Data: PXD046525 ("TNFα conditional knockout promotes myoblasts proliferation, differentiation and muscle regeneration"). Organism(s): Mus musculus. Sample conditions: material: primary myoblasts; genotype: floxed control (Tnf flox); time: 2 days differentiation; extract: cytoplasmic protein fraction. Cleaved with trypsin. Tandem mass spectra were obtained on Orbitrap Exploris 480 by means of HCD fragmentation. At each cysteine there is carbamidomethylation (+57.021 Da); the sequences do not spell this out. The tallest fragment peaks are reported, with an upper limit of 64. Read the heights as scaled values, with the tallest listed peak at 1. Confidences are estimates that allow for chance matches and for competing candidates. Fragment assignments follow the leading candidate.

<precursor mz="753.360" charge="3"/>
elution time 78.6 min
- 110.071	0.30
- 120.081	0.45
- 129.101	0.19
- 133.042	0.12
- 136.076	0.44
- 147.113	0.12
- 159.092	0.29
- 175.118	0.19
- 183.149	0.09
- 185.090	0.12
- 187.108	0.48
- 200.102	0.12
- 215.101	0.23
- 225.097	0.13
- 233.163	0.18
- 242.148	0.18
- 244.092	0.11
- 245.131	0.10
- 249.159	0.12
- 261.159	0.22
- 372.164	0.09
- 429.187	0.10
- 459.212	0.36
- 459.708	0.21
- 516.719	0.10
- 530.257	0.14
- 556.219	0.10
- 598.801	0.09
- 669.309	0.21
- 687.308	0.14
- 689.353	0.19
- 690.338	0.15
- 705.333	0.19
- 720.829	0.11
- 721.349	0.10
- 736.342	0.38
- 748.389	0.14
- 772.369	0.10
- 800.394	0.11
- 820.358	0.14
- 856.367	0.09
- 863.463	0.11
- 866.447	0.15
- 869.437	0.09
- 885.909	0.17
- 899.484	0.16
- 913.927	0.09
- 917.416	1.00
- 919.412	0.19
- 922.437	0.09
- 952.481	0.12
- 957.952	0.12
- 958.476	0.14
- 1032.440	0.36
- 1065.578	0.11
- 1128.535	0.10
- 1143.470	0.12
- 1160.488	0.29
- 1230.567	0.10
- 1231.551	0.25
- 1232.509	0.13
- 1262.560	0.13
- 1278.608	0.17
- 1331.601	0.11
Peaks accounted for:
ion	m/z
y1	175.118
y6	705.333
y7	820.358
y8	917.416
y8 2+	459.212
y9	1032.440
y9 2+	516.719
y10	1160.488
y11	1231.551
y17 2+	957.952
b2	215.101
b6	687.308
b7	800.394
y10-NH3	1143.470
y13-H2O 2+	720.829
b5-H2O	556.219
b6-H2O	669.309
a2	187.108
imm(C(cam))	133.042
Match: DVEETLLQVAQDPDCGDVVR [very strong, 99%]
Mods: only the fixed ones | Formula: C93H152N26O37S | Monoisotopic mass: 2257.0532 Da | Bond coverage: 11 of 19 | Protein match: Phosphatidate cytidylyltransferase, mitochondrial (Tamm41, Q3TUH1) | Protein's organism: Mus musculus | Neutral mass: 2257.058 Da | Stretches of unproven order: D1-V2, E4-L6, Q8-V9, C15-V19